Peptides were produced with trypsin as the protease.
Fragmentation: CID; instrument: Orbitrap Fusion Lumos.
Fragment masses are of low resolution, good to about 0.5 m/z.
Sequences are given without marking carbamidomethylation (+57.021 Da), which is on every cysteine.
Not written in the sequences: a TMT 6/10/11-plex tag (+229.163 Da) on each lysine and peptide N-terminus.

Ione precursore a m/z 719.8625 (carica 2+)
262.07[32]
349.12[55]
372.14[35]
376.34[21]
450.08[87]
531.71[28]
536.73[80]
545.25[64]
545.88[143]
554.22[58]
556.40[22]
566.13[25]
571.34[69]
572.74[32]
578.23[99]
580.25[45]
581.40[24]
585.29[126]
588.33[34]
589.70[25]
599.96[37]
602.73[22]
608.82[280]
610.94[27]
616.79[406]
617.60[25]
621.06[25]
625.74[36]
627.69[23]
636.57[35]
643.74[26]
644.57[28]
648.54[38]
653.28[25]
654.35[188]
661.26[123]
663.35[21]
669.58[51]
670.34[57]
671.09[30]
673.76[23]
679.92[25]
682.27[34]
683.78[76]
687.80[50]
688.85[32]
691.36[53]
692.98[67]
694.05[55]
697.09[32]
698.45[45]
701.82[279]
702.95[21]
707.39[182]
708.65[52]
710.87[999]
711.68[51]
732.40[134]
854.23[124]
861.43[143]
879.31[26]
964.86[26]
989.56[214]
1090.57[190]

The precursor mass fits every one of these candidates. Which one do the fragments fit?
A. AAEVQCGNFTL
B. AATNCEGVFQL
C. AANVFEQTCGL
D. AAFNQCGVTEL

C fits best. b and y ions matched to peaks: 3 for A, 1 for B, 11 for C and 1 for D.

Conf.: confident, 99%
Fragment assignments: {"349.12": "y3", "372.14": "b2", "450.08": "y4", "578.23": "y5", "585.29": "b4", "707.39": "y6", "710.87": "prec-H2O++", "732.40": "b5", "854.23": "y7", "861.43": "b6", "989.56": "b7", "1090.57": "b8"}